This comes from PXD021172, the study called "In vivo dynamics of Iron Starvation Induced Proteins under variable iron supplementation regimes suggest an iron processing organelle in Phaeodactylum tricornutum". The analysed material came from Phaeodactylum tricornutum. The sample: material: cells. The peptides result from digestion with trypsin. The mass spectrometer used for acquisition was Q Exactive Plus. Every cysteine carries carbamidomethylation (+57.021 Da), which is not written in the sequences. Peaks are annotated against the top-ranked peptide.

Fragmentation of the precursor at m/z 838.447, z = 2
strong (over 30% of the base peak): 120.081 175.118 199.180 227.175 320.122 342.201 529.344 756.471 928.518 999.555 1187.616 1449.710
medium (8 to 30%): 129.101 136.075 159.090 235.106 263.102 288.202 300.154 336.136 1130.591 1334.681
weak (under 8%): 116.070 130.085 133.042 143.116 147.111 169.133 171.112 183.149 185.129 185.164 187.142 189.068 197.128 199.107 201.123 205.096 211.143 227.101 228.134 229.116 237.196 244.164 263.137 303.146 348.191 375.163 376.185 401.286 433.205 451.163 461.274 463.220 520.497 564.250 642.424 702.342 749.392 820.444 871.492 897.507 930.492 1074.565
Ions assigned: immonium F 120.081 | int(IG-CO) 143.116 | int(IG) 171.112 | y1 175.118 | int(AL) 185.129 | int(GM) 189.068 | a2 199.180 | int(LD-CO) 201.123 | int(FG) 205.096 | b2 227.175 | int(NI) 228.134 | int(LD) 229.116 | int(DF-CO) 235.106 | int(DF) 263.102 | y2 288.202 | int(DFG) 320.122 | int(FGM) 336.136 | b3 342.201 | int(LDF) 376.185 | y3 401.286 | int(LDFG) 433.205 | int(DFGM) 451.163 | y5 529.344 | y6 642.424 | y7 756.471 | y8 871.492 | y9 928.518 | y10 999.555 | y11 1130.591 | y12 1187.616 | y13 1334.681 | y14 1449.710
Suggested sequence: LLDFGMAGDNIGALLR - 0.99
Mods: none | Chemical formula: C74H122N20O22S | Monoisotopic mass: 1674.8763 Da | Matched intensity: 82% | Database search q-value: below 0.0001 | Organism: Phaeodactylum tricornutum | Residues whose order the peaks leave open: G12-A13